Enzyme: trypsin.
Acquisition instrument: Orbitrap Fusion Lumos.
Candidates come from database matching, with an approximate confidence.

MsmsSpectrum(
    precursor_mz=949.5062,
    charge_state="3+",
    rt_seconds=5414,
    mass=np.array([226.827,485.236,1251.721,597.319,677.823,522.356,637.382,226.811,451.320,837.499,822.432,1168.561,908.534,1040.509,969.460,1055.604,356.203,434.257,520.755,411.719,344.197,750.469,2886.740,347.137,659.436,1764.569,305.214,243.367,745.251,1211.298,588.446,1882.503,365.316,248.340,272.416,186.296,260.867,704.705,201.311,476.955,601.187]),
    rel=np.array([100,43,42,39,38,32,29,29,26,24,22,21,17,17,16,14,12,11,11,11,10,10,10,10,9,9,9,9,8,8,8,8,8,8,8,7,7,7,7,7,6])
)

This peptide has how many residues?
19 residues.

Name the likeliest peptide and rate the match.
[+304.2071]-EYPQM[+15.9949]AQWLQPVFASLDAK[+304.2071], very strong, 99%

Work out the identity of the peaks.
- 451.320: y1
- 522.356: y2
- 637.382: y3
- 750.469: y4
- 837.499: y5
- 908.534: y6
- 1055.604: y7
- 1251.721: y9
- 434.257: b1
- 597.319: b2
- 822.432: b4
- 969.460: b5
- 1040.509: b6
- 1168.561: b7
- 344.197: internal PVF
- 347.137: internal QM[+15.9949]A
- 305.214: whole tag

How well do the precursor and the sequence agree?
Against the calculated m/z of 949.5063, the error is -0.1 ppm.

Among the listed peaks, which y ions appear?
y1, y2, y3, y4, y5, y6, y7 and y9.

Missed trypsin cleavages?
No.